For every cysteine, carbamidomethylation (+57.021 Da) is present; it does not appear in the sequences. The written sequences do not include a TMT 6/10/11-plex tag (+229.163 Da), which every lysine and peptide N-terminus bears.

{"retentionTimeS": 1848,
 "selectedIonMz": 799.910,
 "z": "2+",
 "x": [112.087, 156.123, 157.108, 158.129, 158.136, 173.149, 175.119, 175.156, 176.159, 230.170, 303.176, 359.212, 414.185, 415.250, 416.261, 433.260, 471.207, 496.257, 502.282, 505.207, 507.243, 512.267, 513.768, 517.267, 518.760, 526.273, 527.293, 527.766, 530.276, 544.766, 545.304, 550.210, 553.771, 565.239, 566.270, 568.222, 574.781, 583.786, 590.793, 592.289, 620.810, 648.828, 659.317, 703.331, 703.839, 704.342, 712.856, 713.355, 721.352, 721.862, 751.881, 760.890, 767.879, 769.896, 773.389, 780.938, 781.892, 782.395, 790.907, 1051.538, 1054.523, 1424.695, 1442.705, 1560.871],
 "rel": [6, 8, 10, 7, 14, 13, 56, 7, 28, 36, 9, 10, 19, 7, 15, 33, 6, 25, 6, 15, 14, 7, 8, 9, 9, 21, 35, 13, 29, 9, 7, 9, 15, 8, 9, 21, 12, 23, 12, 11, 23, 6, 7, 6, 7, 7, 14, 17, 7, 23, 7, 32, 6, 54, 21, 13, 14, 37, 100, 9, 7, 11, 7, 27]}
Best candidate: EGNEKEIQR and a calcium ion in place of two protons (+37.947 Da), position not fixed by the fragments
ID confidence: 0.90
Alternative assignments: none in contention
Assigned peaks: y(1) (175.119), y(2) (303.176), y(3) (416.261), y(4) (545.304), y(8)++ (620.810), b(1) (359.212), b(3) (530.276), b(5) (1054.523), b(5)++ (527.766), b(6)++ (592.289), b(7)++ (648.828), b(8) (1424.695), b(8)++ (712.856), y(1)-H2O (157.108), y(4)-H2O (527.293), y(6)-H2O (1051.538), y(6)-H2O++ (526.273), b(3)-H2O (512.267), b(5)-H2O++ (518.760), b(8)-NH3++ (704.342), a(3) (502.282), prec-H2O++ (790.907), immonium R-NH3 (112.087), whole tag (230.170), b(8)++ isotope (713.355)

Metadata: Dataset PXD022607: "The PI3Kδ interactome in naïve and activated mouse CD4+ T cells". Organism(s): Mus musculus. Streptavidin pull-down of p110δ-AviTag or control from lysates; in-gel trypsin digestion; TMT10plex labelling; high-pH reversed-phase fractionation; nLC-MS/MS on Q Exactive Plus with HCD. Sample conditions: material: CD4+ T cell blasts; extract: streptavidin affinity purification; mixed: p110δ-AviTag vs control pull-down, unstimulated vs TCR-stimulated. Proteins were digested with trypsin. How were the spectra acquired? On Q Exactive Plus, using HCD.